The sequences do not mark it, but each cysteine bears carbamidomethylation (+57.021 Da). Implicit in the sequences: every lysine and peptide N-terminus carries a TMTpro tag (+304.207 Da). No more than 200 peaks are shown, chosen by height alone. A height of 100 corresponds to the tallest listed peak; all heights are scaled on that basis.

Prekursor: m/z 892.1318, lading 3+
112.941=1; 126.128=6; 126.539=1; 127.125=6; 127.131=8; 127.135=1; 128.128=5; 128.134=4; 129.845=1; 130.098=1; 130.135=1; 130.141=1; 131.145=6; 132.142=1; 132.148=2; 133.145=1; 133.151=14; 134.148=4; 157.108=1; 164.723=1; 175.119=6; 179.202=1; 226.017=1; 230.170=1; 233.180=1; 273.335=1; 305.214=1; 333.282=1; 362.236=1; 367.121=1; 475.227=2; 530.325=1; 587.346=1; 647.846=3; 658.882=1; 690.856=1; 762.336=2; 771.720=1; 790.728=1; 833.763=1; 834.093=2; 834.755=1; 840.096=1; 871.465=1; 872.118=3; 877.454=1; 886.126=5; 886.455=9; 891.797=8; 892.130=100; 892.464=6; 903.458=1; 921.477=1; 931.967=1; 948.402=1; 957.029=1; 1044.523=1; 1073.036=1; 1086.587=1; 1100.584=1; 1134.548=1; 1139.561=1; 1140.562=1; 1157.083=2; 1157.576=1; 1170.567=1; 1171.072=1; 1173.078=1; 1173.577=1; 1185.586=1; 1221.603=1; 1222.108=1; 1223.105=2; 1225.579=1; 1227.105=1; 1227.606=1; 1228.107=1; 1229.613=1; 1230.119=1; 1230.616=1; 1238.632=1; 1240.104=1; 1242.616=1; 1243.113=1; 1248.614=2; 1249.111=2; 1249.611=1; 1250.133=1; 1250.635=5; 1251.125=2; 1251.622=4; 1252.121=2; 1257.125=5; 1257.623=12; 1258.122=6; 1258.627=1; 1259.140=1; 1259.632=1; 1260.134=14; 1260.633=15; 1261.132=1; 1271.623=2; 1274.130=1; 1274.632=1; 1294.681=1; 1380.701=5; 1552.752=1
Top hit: GPAGPQGPRGDKGETGEQGDR, 0.99
Formula: C98[13C]14H182N32[15N]4O39; Error: +0.7 ppm; Backbone bonds with an ion: 11 of 20; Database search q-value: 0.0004; Species: Homo sapiens
Fragment assignments: 892.130 -> precursor+++ | 133.151 -> reporter | 886.455 -> precursor-H2O+++ isotope | 127.131 -> reporter | 892.464 -> precursor+++ isotope | 175.119 -> y_1 | 127.125 -> reporter | 131.145 -> reporter | 126.128 -> reporter | 886.126 -> precursor-H2O+++ | 1250.635 -> b_20++ | 128.128 -> reporter | 1380.701 -> y_10 | 128.134 -> reporter | 134.148 -> reporter | 647.846 -> b_11++ | 1157.083 -> y_20++ | 475.227 -> y_4 | 762.336 -> y_7 | 132.148 -> reporter | 1100.584 -> b_17++ | 957.029 -> b_14++ | 1294.681 -> b_11 | 362.236 -> b_1 | 1157.576 -> y_20++ isotope | 948.402 -> y_9 | 133.145 -> reporter | 1073.036 -> y_18++ | 931.967 -> y_15++ | 127.135 -> reporter | 130.141 -> reporter | 1044.523 -> y_17++ | 690.856 -> y_10++ | 587.346 -> b_4 | 903.458 -> y_14++ | 1552.752 -> y_12 | 530.325 -> b_3 | 130.135 -> reporter | 132.142 -> reporter | 305.214 -> intact tag | 771.720 -> y_20+++ | 157.108 -> y_1-H2O

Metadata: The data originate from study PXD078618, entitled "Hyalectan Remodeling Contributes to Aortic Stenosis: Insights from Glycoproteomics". The sample analysed here came from Homo sapiens. The sample: material: aortic valve leaflet; extract: guanidine HCl extract, glycopeptide enriched (HILIC-Z); multiplexed groups: control valve, noncalcified and calcified regions of diseased valve, pooled reference. The peptides result from digestion with trypsin. MS2 spectra: HCD, acquired on Orbitrap Ascend.